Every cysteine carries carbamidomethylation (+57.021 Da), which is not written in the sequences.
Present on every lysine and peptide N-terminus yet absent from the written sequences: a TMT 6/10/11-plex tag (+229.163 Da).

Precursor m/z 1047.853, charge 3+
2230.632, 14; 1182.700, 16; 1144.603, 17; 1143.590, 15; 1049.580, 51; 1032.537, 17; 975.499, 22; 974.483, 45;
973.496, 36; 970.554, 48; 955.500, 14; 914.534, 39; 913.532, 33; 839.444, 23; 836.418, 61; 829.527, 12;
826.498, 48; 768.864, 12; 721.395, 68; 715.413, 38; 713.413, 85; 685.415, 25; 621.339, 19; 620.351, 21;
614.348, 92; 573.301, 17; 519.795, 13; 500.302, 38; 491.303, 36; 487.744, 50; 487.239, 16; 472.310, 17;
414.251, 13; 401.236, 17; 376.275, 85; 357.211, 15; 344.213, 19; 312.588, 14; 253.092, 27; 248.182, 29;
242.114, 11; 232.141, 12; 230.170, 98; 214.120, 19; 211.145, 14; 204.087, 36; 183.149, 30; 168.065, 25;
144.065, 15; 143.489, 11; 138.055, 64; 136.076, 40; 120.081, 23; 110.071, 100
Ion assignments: 376.28 -> y1 +K; 491.30 -> y2 +D; 620.35 -> y3 +E; 721.40 -> y4 +T; 836.42 -> y5 +D; 973.50 -> y6 +H; 487.24 -> y6++; 1143.59 -> y8 +GL; 768.86 -> y11++ +DYD; 344.21 -> b1 +N; 401.24 -> b2 +G; 500.30 -> b3 +V; 614.35 -> b4 +N; 713.41 -> b5 +V; 826.50 -> b6 +I; 913.53 -> b7 +S; 970.55 -> b8 +G; 1049.58 -> b9-H2O; 472.31 -> a3; 183.15 -> internal PI-CO; 211.15 -> internal PI; 214.12 -> internal VN; 242.11 -> internal SGP; 253.09 -> internal HD; 357.21 -> internal VISG; 110.07 -> immonium H; 120.08 -> immonium F; 136.08 -> immonium Y; 230.17 -> whole tag; 1144.60 -> y8 isotope
Candidates, best first:
- NGVNVISGPIFDYDYDGLHDTEDK | very high, 99%
Modified residues: only the fixed ones
Molecular formula: C134[13C]8H211N31[15N]2O47
Calculated monoisotopic mass: 3140.5344 Da
Intensity explained: 67%
Taxon: Homo sapiens

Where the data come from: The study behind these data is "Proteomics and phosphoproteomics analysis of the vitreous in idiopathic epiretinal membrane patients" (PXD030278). Sample: Homo sapiens. Sample details: material: vitreous humor. Enzymatic digestion was performed using trypsin. Data were collected with HCD fragmentation on Orbitrap Exploris 480.